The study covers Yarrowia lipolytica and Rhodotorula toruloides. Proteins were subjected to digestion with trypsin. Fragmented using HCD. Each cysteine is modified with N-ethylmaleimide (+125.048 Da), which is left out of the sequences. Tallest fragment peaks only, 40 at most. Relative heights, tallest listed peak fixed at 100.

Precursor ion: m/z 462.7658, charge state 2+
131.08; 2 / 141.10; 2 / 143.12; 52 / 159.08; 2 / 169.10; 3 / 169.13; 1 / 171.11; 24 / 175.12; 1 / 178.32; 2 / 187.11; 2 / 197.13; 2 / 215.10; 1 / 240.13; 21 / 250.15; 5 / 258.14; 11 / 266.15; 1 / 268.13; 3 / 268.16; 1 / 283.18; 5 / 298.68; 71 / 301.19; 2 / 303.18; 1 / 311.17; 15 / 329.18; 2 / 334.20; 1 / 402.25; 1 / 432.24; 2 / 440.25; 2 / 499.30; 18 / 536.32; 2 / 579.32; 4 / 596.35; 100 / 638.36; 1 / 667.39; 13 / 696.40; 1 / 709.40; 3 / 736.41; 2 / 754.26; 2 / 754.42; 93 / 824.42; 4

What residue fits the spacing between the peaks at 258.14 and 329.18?
Taking the difference yields 71.04, in agreement with alanine (A), residue mass 71.04.

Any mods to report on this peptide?
None to report.

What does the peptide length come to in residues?
10 residues.

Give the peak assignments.
175.12,y1
303.18,y3
402.25,y4
499.30,y5
250.15,y5²⁺
596.35,y6
298.68,y6²⁺
667.39,y7
334.20,y7²⁺
754.42,y8
171.11,b2
258.14,b3
329.18,b4
579.32,y6-NH3
736.41,y8-H2O
240.13,b3-H2O
311.17,b4-H2O
143.12,a2
301.19,a4
131.08,internal SA-CO
141.10,internal AP-CO
159.08,internal SA
169.10,internal AP
169.13,internal PV-CO
187.11,internal VS
197.13,internal PV
266.15,internal APP

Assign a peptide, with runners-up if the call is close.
{"AVSAPPVAGR": "99%"}

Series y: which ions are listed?
y1, y3, y4, y5, y6, y7 and y8.

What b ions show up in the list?
b2, b3 and b4.

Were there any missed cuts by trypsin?
None were missed.

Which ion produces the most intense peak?
It is y6 at m/z 596.35: the last 6 residues (PPVAGR), charge 1+.